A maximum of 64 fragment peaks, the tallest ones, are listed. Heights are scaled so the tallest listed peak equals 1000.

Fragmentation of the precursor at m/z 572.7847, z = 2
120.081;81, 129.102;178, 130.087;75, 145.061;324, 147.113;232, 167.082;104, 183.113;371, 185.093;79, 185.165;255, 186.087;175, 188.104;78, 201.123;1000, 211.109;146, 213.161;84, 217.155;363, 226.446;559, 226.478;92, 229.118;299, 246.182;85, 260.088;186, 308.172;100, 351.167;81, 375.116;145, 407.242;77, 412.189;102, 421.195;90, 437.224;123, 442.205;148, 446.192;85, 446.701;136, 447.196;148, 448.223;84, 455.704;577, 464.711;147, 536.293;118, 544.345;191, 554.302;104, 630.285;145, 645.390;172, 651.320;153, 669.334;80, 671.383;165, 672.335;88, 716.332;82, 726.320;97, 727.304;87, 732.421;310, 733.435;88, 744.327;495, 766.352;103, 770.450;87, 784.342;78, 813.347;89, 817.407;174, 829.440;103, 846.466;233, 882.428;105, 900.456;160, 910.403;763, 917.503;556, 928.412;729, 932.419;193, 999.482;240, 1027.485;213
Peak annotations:
b2	145.061
y2	217.155
b3	260.088
b4	375.116
b8-H2O++	412.189
b8++	421.195
b9-H2O++	455.704
b9++	464.711
b6	630.285
y6	671.383
a7	716.332
b7-H2O	726.320
b7-NH3	727.304
b7	744.327
y7	770.450
b9-H2O	910.403
b9	928.412
a10	999.482
b10	1027.485
Possible sequences:
  SGDDVRNPSVV [almost certain]
Mods: none; Elemental formula: C46H77N15O19; Precursor error: +2.5 ppm; Share of listed intensity explained: 39%; Bonds covered: 9 of 10; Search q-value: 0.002; From protein: Collagen alpha-3(VI) chain (COL6A3, P12111); Position in protein: 1144-1154; Cleavage: one end was not made by the enzyme; Order not fixed by the main ion series: S1-G2

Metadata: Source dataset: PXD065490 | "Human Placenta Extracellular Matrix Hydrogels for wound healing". Sample organism: Homo sapiens. Sample details: material: decellularized placental extracellular matrix. Protein digestion was performed with trypsin. These spectra were measured on Orbitrap Exploris 480.